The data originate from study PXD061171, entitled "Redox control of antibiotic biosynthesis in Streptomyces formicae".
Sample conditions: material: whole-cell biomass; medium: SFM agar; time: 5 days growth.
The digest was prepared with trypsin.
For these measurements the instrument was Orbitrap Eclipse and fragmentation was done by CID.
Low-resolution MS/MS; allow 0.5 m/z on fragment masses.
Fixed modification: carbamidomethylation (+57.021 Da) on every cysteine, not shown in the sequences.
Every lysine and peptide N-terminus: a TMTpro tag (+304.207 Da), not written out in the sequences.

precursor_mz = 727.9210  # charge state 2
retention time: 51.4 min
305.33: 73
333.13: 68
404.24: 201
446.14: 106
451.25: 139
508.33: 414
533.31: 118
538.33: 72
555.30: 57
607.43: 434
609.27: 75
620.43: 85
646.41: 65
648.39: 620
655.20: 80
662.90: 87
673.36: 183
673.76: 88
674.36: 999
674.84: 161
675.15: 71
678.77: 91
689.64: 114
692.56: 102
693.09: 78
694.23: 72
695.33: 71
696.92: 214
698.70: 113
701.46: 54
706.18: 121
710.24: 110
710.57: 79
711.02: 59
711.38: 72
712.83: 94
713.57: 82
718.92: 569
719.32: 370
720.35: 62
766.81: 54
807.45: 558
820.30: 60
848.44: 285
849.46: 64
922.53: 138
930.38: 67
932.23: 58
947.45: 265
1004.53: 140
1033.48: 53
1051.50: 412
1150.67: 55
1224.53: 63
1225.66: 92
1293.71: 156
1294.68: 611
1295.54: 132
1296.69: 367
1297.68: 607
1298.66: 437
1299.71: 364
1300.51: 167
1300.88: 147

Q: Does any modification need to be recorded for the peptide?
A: Nope.

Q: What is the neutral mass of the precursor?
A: First m/z − 1.00728, then × 2: 1453.827 Da.

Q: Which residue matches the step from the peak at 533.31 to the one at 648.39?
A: The step is 115.08; aspartate (D) has residue mass 115.03 and matches it.

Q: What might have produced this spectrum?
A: VEDAEVGK (99%)

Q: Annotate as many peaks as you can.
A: 451.25 (y1); 508.33 (y2); 607.43 (y3); 807.45 (y5); 922.53 (y6); 1051.50 (y7); 404.24 (b1); 533.31 (b2); 648.39 (b3); 848.44 (b5); 947.45 (b6); 1004.53 (b7); 1033.48 (y7-H2O); 701.46 (b4-H2O); 620.43 (a3); 718.92 (prec-H2O^2); 849.46 (b5 iso1)

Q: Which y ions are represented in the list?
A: y1, y2, y3, y5, y6 and y7.

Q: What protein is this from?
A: Small ribosomal subunit protein uS8 (rpsH, A0ABY3WJI4), residues 51 to 58.

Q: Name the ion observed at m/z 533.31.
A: The signal at m/z 533.31 is annotated b2: the first 2 residues (VE), charge 1+.

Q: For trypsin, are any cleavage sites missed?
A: No missed sites.